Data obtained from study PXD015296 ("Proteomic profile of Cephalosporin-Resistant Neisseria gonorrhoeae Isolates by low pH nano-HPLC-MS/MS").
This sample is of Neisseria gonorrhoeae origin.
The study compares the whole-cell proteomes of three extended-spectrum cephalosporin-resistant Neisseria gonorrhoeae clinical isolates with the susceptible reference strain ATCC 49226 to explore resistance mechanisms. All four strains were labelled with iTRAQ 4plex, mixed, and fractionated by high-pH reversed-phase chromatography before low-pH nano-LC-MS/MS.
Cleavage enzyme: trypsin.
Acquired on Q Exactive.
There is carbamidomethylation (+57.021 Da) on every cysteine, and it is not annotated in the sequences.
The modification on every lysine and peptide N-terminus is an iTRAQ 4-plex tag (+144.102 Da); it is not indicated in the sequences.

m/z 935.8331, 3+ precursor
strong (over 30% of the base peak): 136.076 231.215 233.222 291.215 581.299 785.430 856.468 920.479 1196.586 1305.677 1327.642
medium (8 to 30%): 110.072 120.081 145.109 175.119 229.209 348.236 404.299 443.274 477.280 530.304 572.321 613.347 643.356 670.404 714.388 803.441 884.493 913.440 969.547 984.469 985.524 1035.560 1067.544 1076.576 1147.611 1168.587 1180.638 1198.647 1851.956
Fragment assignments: 120.081 is imm(F); 145.109 is whole tag; 175.119 is y1; 530.304 is b4; 613.347 is b5-H2O; 785.430 is b7-H2O; 803.441 is b7; 884.493 is b8-H2O; 1076.576 is y9; 1147.611 is y10; 1305.677 is y12
Possible peptides:
* GQTVTATVTAQGQLGTAEEFGNVILR - 60%